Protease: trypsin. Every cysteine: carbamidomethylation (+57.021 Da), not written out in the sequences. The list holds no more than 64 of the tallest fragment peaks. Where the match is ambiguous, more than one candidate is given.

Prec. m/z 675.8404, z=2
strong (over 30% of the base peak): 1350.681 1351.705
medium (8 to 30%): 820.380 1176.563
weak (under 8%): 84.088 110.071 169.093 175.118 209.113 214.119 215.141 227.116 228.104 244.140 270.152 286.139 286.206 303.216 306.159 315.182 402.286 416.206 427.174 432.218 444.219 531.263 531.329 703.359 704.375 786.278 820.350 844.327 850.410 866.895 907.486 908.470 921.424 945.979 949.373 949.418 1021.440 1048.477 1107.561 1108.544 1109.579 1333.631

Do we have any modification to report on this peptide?
No modification to report.

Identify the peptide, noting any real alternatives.
SRAEGFGDEVKR, high

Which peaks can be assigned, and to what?
y1+ = 175.118, b2-NH3+ = 227.116, b2+ = 244.140, y2+ = 303.216, b3+ = 315.182, y3+ = 402.286, b4+ = 444.219, y4+ = 531.329, b8+ = 820.350, y8+ = 907.486, b9+ = 949.418, b10+ = 1048.477, y10+ = 1107.561, b11+ = 1176.563, prec+ = 1350.681

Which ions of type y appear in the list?
y1, y2, y3, y4, y8 and y10.